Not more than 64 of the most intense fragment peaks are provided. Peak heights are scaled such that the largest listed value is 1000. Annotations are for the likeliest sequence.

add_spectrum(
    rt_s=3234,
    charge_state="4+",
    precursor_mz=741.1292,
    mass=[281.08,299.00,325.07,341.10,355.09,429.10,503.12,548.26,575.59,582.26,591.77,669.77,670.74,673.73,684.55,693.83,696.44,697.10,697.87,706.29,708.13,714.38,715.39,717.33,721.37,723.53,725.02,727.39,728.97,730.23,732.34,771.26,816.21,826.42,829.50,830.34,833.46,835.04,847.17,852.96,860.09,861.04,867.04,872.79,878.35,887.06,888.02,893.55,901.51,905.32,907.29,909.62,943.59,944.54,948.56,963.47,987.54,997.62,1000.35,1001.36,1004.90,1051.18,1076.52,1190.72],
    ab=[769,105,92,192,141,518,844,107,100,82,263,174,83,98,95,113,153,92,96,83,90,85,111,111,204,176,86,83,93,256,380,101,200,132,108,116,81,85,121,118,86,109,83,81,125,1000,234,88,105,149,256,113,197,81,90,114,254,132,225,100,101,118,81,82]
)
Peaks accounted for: 548.26 -> b6; 714.38 -> y6; 887.06 -> y16^2; 943.59 -> y17^2; 963.47 -> b10; 987.54 -> y9; 1000.35 -> y18^2; 1076.52 -> b11
Peptide: GGKYAATSQVLLPSKDVMQGTDEHVVCK
Chance of being right: 90%
Chemical formula: C127H209N35O42S2
Calculated mass: 2960.4736 Da
Explained intensity: 19%
Organism: Homo sapiens
Measured neutral mass: 2960.488 Da

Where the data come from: The sample under study is from Homo sapiens. Sample details: method: Orbitrap Fusion Lumos, trypsin digest, CID. Proteins were digested with trypsin. Tandem mass spectra were obtained by CID. Fragment m/z values are accurate only to about 0.5.